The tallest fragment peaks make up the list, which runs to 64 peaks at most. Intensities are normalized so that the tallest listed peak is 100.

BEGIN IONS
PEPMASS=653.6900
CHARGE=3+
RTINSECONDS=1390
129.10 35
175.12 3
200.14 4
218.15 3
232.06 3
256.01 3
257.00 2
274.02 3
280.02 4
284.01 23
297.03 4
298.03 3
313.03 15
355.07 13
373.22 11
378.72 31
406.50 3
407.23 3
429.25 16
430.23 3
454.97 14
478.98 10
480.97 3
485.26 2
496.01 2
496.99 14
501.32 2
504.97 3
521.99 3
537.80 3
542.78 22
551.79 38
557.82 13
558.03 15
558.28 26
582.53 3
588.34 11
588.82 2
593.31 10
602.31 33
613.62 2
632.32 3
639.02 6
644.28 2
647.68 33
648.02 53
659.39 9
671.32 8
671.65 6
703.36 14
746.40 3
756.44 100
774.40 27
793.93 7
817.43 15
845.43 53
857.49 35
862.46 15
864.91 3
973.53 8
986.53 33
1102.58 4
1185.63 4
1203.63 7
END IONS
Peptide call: FREQAAAAKETPASKPTR 99%
PTMs: none
Chemical formula: C84H139N27O27
Monoisotopic mass: 1958.0334 Da
Protein match: CapZ-interacting protein (RCSD1, Q6JBY9)
Observed mass: 1958.048 Da
Order not shown by the fragments: F1-A5, A13-S14, P16-T17
Fragment assignments: y(1) = 175.12, internal AK = 200.14, y(3) = 373.22, y(7)²⁺ = 378.72, y(8)²⁺ = 429.25, internal AKET = 430.23, y(9)-NH3²⁺ = 485.26, y(4) = 501.32, b(10)-H2O²⁺ = 542.78, b(10)²⁺ = 551.79, y(10)²⁺ = 557.82, b(11)-H2O²⁺ = 593.31, b(11)²⁺ = 602.31, b(5) = 632.32, precursor-H2O³⁺ = 647.68, precursor-NH3³⁺ = 648.02, y(6) = 659.39, b(6) = 703.36, a(7) = 746.40, y(7) = 756.44, b(7) = 774.40, b(15)²⁺ = 793.93, a(8) = 817.43, b(8) = 845.43, y(8) = 857.49, b(9) = 973.53, y(9) = 986.53, b(10) = 1102.58, b(11)-H2O = 1185.63, b(11) = 1203.63

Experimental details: The biological source of the sample is Homo sapiens. enzyme=trypsin. The peptide ions were fragmented by HCD.